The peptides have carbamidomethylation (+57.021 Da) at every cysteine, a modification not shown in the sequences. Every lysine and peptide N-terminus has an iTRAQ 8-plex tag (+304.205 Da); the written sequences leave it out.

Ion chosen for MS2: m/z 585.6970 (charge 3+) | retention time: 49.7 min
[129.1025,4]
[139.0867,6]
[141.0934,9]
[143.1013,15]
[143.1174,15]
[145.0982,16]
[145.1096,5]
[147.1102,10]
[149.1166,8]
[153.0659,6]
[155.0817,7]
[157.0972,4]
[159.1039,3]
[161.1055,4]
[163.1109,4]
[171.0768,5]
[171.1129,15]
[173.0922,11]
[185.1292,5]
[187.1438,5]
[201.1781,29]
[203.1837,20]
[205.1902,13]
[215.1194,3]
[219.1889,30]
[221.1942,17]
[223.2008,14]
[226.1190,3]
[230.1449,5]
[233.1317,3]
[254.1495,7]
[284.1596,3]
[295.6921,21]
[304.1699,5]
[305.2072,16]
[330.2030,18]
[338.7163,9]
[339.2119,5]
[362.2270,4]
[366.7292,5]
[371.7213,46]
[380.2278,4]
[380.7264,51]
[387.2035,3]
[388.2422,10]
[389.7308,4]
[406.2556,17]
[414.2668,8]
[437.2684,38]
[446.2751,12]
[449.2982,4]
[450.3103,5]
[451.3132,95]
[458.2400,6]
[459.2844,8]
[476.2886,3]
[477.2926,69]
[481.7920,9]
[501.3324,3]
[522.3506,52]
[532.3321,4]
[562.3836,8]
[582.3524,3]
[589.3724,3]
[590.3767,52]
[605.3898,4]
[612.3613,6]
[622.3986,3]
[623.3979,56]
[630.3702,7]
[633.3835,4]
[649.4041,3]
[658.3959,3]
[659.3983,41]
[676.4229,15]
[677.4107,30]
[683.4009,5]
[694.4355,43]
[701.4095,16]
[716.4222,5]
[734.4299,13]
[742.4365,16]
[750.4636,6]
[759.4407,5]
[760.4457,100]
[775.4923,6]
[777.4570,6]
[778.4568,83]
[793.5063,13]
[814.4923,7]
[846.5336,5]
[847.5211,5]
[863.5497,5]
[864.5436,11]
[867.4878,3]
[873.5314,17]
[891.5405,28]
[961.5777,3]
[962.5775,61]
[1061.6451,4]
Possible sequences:
  TALSTIAVATAK | 0.99
Modified residues: only the fixed ones; Elemental formula: C64[13C]14H139N19[15N]2O23; Precursor mass error: -4.1 ppm; Matched intensity: 59%; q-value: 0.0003; Observed mass: 1754.069 Da; Order not shown by the fragments: none
Matched peaks:
| m/z | ion |
|---|---|
| 760.4457 | b5-H2O |
| 451.3132 | y1 |
| 778.4568 | b5 |
| 477.2926 | b2 |
| 962.5775 | b7 |
| 623.3979 | y3 |
| 522.3506 | y2 |
| 590.3767 | b3 |
| 694.4355 | y4 |
| 659.3983 | b4-H2O |
| 677.4107 | b4 |
| 891.5405 | b6 |
| 406.2556 | b1 |
| 873.5314 | b6-H2O |
| 171.1129 | internal-AV |
| 143.1174 | internal-AV-CO |
| 676.4229 | y4-H2O |
| 793.5063 | y5 |
| 173.0922 | internal-AT |
| 864.5436 | y6 |
| 338.7163 | y4-H2O^2 |
| 459.2844 | b2-H2O |
| 562.3836 | a3 |
| 155.0817 | internal-AT-H2O |
| 775.4923 | y5-H2O |
| 750.4636 | a5 |
| 185.1292 | internal-AL |
| 339.2119 | y4-NH3^2 |
| 847.5211 | y6-NH3 |
| 846.5336 | y6-H2O |
| 863.5497 | a6 |
| 449.2982 | a2 |
| 605.3898 | y3-H2O |
| 1061.6451 | b8 |

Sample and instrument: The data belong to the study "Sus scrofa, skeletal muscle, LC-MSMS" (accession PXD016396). Taxonomy: Sus scrofa domesticus. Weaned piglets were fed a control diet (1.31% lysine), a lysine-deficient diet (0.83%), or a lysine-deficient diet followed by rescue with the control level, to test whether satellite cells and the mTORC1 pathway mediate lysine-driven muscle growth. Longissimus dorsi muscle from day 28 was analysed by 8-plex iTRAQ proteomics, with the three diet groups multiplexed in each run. Conditions of this sample: run type: fraction series; strain: Duroc x Landrace x Large White crossbred; material: longissimus dorsi skeletal muscle; multiplexed diets: control (1.31% lysine), lysine deficiency (0.83% lysine), lysine rescue, pooled reference; fraction: 8. Protease for the digest: trypsin. Instrument: Orbitrap Fusion; fragmentation: HCD.